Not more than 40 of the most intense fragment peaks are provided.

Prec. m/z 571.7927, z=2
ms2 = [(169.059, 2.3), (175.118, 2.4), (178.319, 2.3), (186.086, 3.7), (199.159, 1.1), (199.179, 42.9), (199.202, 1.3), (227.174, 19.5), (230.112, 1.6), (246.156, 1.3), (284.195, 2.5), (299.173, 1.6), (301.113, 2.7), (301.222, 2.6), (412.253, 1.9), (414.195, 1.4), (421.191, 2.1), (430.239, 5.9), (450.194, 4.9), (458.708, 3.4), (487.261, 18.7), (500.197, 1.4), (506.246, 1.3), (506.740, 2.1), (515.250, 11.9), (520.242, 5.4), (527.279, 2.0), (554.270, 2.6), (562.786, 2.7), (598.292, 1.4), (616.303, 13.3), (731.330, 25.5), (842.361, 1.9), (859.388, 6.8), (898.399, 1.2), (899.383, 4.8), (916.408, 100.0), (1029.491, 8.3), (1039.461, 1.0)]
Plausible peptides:
1. LLGQDEGPSAR (firm)
PTMs: none; Chemical formula: C47H79N15O18; Calculated monoisotopic mass: 1141.5728 Da; Intensity explained: 93%; Bonds covered: 9 of 10; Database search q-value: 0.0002
Fragment annotation: y9 at 916.408, a2 at 199.179, y7 at 731.330, b2 at 227.174, y5 at 487.261, y6 at 616.303, y10(2+) at 515.250, y10 at 1029.491, y8 at 859.388, y4 at 430.239, y9-17(2+) at 450.194, y9-17 at 899.383, int GQ at 186.086, y9(2+) at 458.708, int GQD at 301.113, precursor-18(2+) at 562.786, b3 at 284.195, y1 at 175.118, y10-17(2+) at 506.740, y8-18(2+) at 421.191, b5 at 527.279, b4 at 412.253, y8-17 at 842.361, int LGQ at 299.173, int LGQD at 414.195, y6-18 at 598.292, y2 at 246.156, y10-18(2+) at 506.246, y9-18 at 898.399

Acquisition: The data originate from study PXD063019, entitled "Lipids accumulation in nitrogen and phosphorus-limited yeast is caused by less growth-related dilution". Species in the dataset: Yarrowia lipolytica and Rhodotorula toruloides. Sample details: strain: IFO0880; material: cells; method: label-free data-dependent acquisition, Orbitrap Fusion Lumos. The digestion used trypsin. Note that fragmentation was by HCD.